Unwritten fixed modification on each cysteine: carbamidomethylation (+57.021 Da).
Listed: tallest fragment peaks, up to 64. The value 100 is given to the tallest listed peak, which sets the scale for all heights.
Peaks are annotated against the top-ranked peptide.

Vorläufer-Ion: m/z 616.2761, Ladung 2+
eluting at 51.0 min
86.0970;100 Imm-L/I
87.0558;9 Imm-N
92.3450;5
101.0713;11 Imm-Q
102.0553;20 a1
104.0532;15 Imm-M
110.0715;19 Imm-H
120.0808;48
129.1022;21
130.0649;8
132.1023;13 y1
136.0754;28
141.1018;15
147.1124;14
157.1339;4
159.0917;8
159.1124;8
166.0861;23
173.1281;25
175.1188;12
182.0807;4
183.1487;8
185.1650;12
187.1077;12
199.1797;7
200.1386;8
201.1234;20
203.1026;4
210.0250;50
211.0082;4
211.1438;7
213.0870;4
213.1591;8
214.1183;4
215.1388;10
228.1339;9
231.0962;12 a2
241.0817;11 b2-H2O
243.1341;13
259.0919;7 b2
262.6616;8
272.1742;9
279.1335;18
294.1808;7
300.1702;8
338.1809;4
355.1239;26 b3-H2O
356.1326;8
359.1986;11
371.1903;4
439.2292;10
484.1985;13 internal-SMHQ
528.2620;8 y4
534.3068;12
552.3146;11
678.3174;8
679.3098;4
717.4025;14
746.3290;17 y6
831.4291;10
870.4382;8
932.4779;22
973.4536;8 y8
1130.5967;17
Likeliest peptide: EENLSMHQML, 60%
Precursor neutral mass: 1230.538 Da

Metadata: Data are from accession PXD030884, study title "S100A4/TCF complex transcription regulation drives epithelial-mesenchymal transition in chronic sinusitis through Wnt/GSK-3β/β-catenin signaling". In terms of species, the sample is from Homo sapiens. Conditions of this sample: material: nasal mucosa tissue; clinical group: chronic rhinosinusitis. The protease used was trypsin. Fragment spectra were generated by HCD and measured on Q Exactive HF.